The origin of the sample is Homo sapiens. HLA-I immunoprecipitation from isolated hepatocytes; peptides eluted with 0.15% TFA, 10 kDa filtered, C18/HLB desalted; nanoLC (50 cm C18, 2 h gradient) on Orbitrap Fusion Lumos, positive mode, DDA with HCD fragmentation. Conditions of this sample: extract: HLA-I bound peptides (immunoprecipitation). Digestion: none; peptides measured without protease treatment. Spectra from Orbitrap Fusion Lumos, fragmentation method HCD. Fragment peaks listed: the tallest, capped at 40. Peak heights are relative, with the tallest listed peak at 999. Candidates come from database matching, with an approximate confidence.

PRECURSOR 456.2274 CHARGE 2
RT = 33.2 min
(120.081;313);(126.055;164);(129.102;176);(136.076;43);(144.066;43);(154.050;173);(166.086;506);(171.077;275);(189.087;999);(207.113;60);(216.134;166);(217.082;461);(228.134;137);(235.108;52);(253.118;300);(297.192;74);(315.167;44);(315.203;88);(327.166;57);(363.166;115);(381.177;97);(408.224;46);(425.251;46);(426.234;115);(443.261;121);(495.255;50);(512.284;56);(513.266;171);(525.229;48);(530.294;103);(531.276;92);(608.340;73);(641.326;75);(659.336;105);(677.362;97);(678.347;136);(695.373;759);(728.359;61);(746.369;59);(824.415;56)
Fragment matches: 120.08 (imm F) | 166.09 (y1) | 189.09 (a2) | 216.13 (internal SK) | 217.08 (b2) | 228.13 (internal VQ) | 235.11 (y2-H2O) | 253.12 (y2) | 297.19 (internal SKV-H2O) | 315.17 (internal VQS) | 315.20 (internal SKV) | 363.17 (y3-H2O) | 381.18 (y3) | 443.26 (internal SKVQ) | 513.27 (b5-H2O) | 531.28 (b5) | 608.34 (y5) | 641.33 (b6-H2O) | 659.34 (b6) | 677.36 (y6-H2O) | 678.35 (y6-NH3) | 695.37 (y6) | 728.36 (b7-H2O) | 746.37 (b7) | 824.42 (y7)
Top hit: SESKVQSF
Chance of being right: 0.98
Modified residues: none
Formula: C39H62N10O15
Calculated monoisotopic mass: 910.4396 Da
Precursor mass error: +0.7 ppm
Matched intensity: 78%
Backbone bonds with an ion: 6 of 7
Taxon: Homo sapiens
Precursor neutral mass: 910.440 Da